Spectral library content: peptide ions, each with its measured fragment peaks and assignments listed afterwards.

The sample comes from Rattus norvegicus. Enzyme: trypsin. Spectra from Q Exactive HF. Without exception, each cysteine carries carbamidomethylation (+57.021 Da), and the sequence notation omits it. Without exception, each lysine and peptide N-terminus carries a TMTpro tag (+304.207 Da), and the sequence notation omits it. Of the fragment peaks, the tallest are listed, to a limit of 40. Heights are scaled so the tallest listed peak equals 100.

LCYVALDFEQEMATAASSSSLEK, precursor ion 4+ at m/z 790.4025
120.081=35 imm F
136.076=37 imm Y
173.128=8 int(SL-28)
185.128=6 int(AL)
201.123=9 int(SL)
230.170=9
235.108=6
240.098=7 int(EQ-18)
244.093=5
258.108=14 int(EQ)
277.118=9 int(FE)
300.155=10 int(ALD)
305.215=8 intact tag
325.695=8
348.256=18
371.199=9
418.298=15 b1
451.319=69 y1
512.794=8
562.352=14 y2-18
578.328=34 b2
580.362=84 y2
693.446=26 y3
713.397=6 a3
741.392=84 b3
780.478=25 y4
812.466=11 a4
840.459=85 b4
867.511=15 y5
911.497=100 b5
954.543=13 y6
1024.580=26 b6
1041.572=18 y7
1112.607=14 y8
1139.608=45 b7
1183.647=5 y9
1284.693=9 y10
1286.674=10 b8
1415.719=16 b9
1672.821=20 b11
Certainty: near certain